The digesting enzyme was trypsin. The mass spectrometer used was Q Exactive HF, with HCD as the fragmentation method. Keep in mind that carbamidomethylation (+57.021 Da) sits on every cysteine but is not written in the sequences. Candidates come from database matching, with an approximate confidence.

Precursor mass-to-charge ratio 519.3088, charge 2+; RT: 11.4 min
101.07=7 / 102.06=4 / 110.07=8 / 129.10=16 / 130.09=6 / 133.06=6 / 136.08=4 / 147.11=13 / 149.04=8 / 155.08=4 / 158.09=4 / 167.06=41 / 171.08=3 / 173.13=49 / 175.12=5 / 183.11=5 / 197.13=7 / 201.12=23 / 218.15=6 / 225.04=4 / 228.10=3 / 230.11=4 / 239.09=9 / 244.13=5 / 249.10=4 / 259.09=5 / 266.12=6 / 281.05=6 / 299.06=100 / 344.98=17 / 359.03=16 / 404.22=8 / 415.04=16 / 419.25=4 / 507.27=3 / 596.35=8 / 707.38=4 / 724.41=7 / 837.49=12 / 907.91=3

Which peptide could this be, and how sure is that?
TVIQHQLAK
P(correct): 99%
Close rivals: none close

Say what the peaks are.
147.11: y1+, 218.15: y2+, 596.35: y5+, 724.41: y6+, 837.49: y7+, 419.25: y7++, 201.12: b2+, 707.38: b6+, 129.10: y1-H2O+, 130.09: y1-NH3+, 183.11: b2-H2O+, 173.13: a2+, 507.27: int IQHQ, 101.07: immonium Q, 110.07: immonium H

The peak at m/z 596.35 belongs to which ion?
m/z 596.35 is due to y5+, that is, the last 5 residues (HQLAK), charge 1+.